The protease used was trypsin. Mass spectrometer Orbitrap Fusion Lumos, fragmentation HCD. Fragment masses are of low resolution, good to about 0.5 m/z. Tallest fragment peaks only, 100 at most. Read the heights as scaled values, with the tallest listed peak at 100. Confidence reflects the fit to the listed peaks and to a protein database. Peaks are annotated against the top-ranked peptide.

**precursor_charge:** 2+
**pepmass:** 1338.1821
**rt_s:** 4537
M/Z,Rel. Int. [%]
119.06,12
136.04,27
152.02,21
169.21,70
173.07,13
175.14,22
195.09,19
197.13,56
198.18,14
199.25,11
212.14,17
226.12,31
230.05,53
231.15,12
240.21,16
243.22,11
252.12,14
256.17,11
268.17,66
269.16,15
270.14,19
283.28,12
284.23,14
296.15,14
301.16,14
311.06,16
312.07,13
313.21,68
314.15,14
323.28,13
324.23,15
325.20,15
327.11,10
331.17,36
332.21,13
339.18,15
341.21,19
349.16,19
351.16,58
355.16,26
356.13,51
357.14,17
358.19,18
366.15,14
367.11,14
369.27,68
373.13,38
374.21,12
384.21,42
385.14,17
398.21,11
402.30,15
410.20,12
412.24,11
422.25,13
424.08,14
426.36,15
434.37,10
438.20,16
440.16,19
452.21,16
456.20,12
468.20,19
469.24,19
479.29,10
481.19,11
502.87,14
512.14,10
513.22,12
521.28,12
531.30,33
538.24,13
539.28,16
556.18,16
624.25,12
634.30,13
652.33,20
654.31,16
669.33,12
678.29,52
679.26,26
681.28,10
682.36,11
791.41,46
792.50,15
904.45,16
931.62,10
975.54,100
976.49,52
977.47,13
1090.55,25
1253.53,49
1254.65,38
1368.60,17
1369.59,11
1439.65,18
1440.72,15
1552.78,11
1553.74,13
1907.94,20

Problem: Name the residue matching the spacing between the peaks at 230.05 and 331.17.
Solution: Subtraction gives 101.12, which matches the residue mass of threonine (T) (101.05).

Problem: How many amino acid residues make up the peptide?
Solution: A total of 25 residues.

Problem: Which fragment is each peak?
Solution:
mz,ion
136.04,immonium Y
175.14,y1
212.14,b2-H2O
230.05,b2
313.21,b3-H2O
331.17,b3
355.16,y3-H2O
356.13,y3-NH3
357.14,y3-NH3 isotope
373.13,y3
384.21,b4-H2O
402.30,b4
456.20,y4-H2O
481.19,b5-H2O
513.22,y5-H2O
531.30,y5
652.33,b7-NH3
669.33,b7
678.29,y6
679.26,y6 isotope
791.41,y7
792.50,y7 isotope
904.45,y8
975.54,y9
976.49,y9 isotope
1090.55,y10
1253.53,y11
1254.65,y11 isotope

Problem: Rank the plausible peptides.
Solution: TQTAPVATPQELANYDAIIFGTPTR (99%)